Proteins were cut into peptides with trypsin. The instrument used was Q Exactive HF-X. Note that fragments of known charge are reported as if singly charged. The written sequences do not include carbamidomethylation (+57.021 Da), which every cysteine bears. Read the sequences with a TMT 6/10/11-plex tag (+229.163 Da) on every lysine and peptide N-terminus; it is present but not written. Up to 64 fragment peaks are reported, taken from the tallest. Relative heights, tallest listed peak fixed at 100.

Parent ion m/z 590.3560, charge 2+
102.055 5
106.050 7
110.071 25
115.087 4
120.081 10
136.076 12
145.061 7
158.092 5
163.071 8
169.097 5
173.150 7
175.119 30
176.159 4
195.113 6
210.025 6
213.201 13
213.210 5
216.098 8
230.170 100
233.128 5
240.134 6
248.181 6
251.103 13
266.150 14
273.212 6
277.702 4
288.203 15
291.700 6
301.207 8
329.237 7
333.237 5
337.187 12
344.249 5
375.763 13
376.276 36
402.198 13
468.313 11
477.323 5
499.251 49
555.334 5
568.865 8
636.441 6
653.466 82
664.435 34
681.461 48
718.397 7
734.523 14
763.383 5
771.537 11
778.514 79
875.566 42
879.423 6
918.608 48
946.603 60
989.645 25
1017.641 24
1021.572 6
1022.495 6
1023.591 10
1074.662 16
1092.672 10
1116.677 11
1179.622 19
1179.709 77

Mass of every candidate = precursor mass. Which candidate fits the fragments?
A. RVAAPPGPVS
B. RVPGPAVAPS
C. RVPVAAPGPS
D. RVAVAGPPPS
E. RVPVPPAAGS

Answer: E (RVPVPPAAGS). Totals of matched b and y ions: 2 for A, 2 for B, 4 for C, 2 for D and 10 for E.

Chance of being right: 0.99
Assigned peaks: 106.050 -> y1, 145.061 -> y2-H2O, 163.071 -> y2, 216.098 -> y3-H2O, 230.170 -> intact tag, 240.134 -> int(PAA), 266.150 -> int(PPA), 337.187 -> int(PPAA), 402.198 -> y5, 468.313 -> b2-NH3, 499.251 -> y6, 653.466 -> a4, 664.435 -> b4-NH3, 681.461 -> b4, 778.514 -> b5, 875.566 -> b6, 918.608 -> a7, 946.603 -> b7, 989.645 -> a8, 1017.641 -> b8, 1074.662 -> b9, 1179.709 -> p